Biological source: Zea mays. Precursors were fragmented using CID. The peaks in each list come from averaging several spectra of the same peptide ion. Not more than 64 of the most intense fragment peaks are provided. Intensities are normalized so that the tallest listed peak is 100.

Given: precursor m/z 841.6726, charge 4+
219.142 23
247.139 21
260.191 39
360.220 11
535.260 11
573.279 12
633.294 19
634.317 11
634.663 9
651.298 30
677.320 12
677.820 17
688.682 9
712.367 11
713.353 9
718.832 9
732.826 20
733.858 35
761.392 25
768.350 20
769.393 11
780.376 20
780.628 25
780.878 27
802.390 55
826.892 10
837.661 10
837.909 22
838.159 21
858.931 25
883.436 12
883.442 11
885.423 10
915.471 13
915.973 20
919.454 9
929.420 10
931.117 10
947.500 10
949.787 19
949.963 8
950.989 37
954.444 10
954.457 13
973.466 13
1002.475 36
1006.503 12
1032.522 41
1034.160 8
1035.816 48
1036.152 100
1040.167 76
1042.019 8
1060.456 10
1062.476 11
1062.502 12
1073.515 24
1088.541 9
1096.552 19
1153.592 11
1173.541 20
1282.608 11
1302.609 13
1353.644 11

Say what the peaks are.
y2 (260.191); b2 (247.139); b3 (360.220); b7 (712.367); b8 (769.393); b9 (929.420); b10 (1060.456); b11 (1173.541); b12^2 (651.298); b13^2 (732.826); b14^2 (768.350); b17^2 (949.963); b18^2 (1006.503); b19^2 (1042.019); a2 (219.142)

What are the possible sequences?
1. FVLSAGHGC(cam)MIQYALLHLAGYNGVK(ac)MDDLK	85%
2. FVLSAGHGC(cam)MIQYALLHLAGYNGVKMDDLK(ac)	10%

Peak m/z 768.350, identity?
For m/z 768.350, the assignment is b14^2: the first 14 residues (FVLSAGHGCMIQYA), charge 2+.

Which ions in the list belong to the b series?
b2, b3, b7, b8, b9, b10, b11, b12, b13, b14, b17, b18 and b19.

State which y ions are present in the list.
y2.